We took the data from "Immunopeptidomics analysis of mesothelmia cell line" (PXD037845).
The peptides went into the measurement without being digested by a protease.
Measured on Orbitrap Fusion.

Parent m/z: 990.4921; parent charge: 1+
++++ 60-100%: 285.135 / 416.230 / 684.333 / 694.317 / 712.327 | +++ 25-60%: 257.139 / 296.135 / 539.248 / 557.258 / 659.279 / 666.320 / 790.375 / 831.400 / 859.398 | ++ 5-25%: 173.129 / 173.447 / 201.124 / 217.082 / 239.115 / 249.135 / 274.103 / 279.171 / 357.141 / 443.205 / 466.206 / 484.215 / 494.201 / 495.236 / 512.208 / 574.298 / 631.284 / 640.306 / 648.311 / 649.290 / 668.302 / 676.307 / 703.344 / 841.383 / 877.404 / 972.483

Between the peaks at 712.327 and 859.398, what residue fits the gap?
The peaks are 147.071 apart, matching phenylalanine (F) with residue mass 147.068.

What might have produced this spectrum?
TVSEGTHFL
Confidence: 0.99

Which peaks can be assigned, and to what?
ion	m/z
a2	173.129
b2	201.124
internal SE	217.082
internal TH	239.115
internal HF-CO	257.139
internal SEG	274.103
y2	279.171
internal HF	285.135
internal GTH	296.135
y3	416.230
internal GTHF	443.205
b6-H2O	557.258
y5	574.298
a7	684.333
b7-H2O	694.317
y6	703.344
b7	712.327
y7	790.375
a8	831.400
b8-H2O	841.383
b8	859.398
p-H2O	972.483

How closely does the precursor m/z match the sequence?
Calc. m/z 990.4891, error +3.0 ppm.

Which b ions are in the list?
b2, b7 and b8.